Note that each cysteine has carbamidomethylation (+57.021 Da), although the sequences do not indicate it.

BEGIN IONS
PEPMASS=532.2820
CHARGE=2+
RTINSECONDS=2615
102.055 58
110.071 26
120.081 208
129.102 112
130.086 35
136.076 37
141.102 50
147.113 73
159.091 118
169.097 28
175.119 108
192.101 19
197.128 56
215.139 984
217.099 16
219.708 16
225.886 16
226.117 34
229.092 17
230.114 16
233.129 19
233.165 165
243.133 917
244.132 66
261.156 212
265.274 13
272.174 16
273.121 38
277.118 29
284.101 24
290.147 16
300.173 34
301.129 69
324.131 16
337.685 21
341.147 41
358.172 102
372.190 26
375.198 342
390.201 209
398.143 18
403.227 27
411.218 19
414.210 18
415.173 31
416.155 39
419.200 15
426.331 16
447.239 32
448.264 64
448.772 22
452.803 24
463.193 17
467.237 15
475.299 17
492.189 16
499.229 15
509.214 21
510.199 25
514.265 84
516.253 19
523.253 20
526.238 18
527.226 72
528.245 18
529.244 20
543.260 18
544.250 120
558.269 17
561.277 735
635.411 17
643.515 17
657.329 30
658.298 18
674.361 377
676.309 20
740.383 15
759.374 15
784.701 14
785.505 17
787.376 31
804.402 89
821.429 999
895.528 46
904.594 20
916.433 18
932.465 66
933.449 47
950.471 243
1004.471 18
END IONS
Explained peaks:
mz,ion
102.055,immonium E
120.081,immonium F
129.102,y1-H2O
130.086,y1-NH3
147.113,y1
159.091,immonium W
215.139,a2
229.092,NN internal
243.133,b2
261.156,y2
272.174,LW-CO internal
277.118,EF internal
300.173,LW internal
301.129,WN internal
337.685,y5++
358.172,y3-NH3
372.190,b3-H2O
375.198,y3
390.201,b3
411.218,y6++
414.210,LWN internal
415.173,WNN internal
447.239,FLW internal
544.250,y4-NH3
561.277,y4
657.329,y5-NH3
674.361,y5
804.402,y6-NH3
821.429,y6
932.465,y7-H2O
933.449,y7-NH3
950.471,y7
Proposed peptides:
#1 LEFLWNNK: high
Modifications: none
Theoretical neutral mass: 1062.5498 Da
Bonds covered: 7 of 7

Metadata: Experimental condition: run type: standard. Fragmentation was done with HCD. The peptides are synthetic standards.